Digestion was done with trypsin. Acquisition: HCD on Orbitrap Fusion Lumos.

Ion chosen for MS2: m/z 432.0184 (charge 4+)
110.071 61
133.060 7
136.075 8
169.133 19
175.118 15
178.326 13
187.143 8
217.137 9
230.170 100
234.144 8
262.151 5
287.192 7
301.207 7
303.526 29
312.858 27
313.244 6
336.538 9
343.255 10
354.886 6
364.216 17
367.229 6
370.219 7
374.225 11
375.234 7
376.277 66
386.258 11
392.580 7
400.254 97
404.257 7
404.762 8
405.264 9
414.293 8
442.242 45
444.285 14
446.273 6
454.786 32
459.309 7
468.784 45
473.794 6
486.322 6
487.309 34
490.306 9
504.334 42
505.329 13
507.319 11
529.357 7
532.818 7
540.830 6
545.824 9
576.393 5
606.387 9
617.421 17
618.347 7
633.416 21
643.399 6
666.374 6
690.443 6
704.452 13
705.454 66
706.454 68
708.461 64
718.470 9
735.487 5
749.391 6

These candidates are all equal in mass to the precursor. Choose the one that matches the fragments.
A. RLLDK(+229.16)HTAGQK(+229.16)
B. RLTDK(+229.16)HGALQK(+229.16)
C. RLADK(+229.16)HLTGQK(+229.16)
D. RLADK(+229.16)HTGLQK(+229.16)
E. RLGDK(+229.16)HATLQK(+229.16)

Choice E, RLGDK(+229.16)HATLQK(+229.16).

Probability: 0.99
Assigned peaks:
110.07 → immonium H
230.17 → intact tag
312.86 → b6+++
336.54 → b7+++
370.22 → b8+++
376.28 → y1
400.25 → b5++
442.24 → b4
468.78 → b6++
486.32 → y2-H2O
487.31 → y2-NH3
504.33 → y2
545.82 → b8-H2O++
617.42 → y3
633.42 → y7-H2O++
643.40 → int(LGDK(+229.16))
718.47 → y4